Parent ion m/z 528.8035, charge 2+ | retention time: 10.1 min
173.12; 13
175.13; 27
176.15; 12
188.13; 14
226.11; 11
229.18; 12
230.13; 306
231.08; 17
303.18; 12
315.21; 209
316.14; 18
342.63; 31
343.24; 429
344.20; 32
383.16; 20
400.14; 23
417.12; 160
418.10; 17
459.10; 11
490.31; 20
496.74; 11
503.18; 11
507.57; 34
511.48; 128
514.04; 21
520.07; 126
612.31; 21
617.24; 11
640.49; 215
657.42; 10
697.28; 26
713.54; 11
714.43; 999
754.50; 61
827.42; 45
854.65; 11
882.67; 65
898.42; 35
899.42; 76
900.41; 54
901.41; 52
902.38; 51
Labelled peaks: 714.43 (y6+) | 343.24 (b1+) | 640.49 (b4+) | 315.21 (a1+) | 417.12 (y3+) | 511.48 (b3+) | 520.07 (precursor-H2O++) | 882.67 (b6+) | 754.50 (b5+) | 175.13 (y1+) | 697.28 (y6-NH3+) | 400.14 (y3-NH3+) | 418.10 (y3+ isotope)
Best match: (+229.16)-LPAENQR, confident
PTMs: a TMT 6/10/11-plex tag on the N-terminus
Elemental formula: C42[13C]4H78N13[15N]O14
Theoretical neutral mass: 1055.5926 Da
Error: -0.2 ppm
Backbone bonds with an ion: 5 of 6
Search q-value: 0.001
Precursor neutral mass: 1055.592 Da
Residues the ladder does not order: P2-A3

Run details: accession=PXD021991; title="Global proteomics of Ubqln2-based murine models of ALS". The study's record names Homo sapiens and Mus musculus. Recorded for this sample: material: hippocampus; tmt channels: Ubqln2 knockout and wild type littermates mixed; method: TMT10-plex SPS-MS3, Orbitrap Fusion; fraction: 1. The peptides come from proteins digested with trypsin. These are CID spectra. MS2 resolution: low (0.5 m/z tolerance).